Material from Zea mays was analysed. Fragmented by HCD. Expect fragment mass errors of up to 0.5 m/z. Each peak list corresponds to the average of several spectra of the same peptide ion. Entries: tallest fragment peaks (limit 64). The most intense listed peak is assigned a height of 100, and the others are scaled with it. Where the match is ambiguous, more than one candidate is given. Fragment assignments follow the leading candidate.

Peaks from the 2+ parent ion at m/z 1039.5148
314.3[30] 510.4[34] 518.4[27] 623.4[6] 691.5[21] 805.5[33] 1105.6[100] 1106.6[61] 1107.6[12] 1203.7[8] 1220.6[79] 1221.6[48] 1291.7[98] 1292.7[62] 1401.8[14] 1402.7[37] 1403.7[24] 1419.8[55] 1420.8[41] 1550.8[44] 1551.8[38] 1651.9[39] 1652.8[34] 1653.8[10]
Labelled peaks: y4 518.4, y7 805.5, y10 1105.6, y11 1220.6, y12 1291.7, y13 1419.8, y14 1550.8, y15 1651.9, b3 314.3, y11-NH3 1203.7, y13-H2O 1401.8, y13-NH3 1402.7, b5-H2O 510.4, y10 13C 1106.6, y11 13C 1221.6, y12 13C 1292.7, y13-NH3 13C 1403.7, y13 13C 1420.8, y14 13C 1551.8, y15 13C 1652.8
Likeliest peptide: ISILTMQADGGWDTATIER [almost certain, 99%]
Mods: none; Calculated mass: 2077.0150 Da